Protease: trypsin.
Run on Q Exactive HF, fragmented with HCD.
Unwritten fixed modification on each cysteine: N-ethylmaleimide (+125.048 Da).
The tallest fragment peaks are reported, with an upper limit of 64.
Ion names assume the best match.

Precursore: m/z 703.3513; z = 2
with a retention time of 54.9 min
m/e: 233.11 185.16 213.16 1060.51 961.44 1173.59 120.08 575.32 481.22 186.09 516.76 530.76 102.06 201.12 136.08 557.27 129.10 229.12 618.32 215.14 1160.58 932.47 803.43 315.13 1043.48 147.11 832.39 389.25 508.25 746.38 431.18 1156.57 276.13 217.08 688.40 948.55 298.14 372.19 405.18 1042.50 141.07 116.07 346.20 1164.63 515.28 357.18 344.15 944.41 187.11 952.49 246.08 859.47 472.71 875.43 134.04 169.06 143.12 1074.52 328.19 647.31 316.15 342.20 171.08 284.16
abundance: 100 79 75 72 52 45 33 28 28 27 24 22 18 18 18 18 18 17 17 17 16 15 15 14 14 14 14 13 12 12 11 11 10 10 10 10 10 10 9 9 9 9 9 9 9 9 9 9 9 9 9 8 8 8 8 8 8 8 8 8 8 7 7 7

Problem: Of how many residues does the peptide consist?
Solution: The peptide has 11 residues.

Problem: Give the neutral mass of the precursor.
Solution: Evaluating 2 × (m/z − 1.00728) gives 1404.688 Da.

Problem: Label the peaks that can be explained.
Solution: y1 +D = 134.04, y2 +V = 233.11, y3 +L = 346.20, b2 +AN = 186.09, b3 +E = 315.13, b4 +K(+114.04) = 557.27, b6 +FQ = 832.39, b7 +E = 961.44, b7 2+ = 481.22, b8 +V = 1060.51, b8 2+ = 530.76, b9 +L = 1173.59, y3-H2O = 328.19, b2-NH3 = 169.06, b7-NH3 = 944.41, b7-NH3 2+ = 472.71, b8-H2O = 1042.50, b8-NH3 = 1043.48, b9-NH3 = 1156.57, VL-CO internal = 185.16, EV-CO internal = 201.12, VL internal = 213.16, EV internal = 229.12, FQ internal = 276.13, EVL internal = 342.20, QEV internal = 357.18, EK(+114.04) internal = 372.19, FQE internal = 405.18, EK(+114.04)FQ internal = 647.31, imm(E) = 102.06, imm(F) = 120.08

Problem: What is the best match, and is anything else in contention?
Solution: ANEK(+114.04)FQEVLVD, probability 0.99

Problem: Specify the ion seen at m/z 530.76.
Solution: At m/z 530.76: b8 2+, corresponding to the first 8 residues (ANEKFQEV), charge 2+.

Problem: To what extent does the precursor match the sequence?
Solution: With a calculated m/z of 703.3515, the error comes to -0.3 ppm.

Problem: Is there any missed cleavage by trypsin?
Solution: Missed cleavages: none.

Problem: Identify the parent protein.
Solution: Protein LSM14 homolog car-1 (car-1, Q9XW17), residues 195 to 205.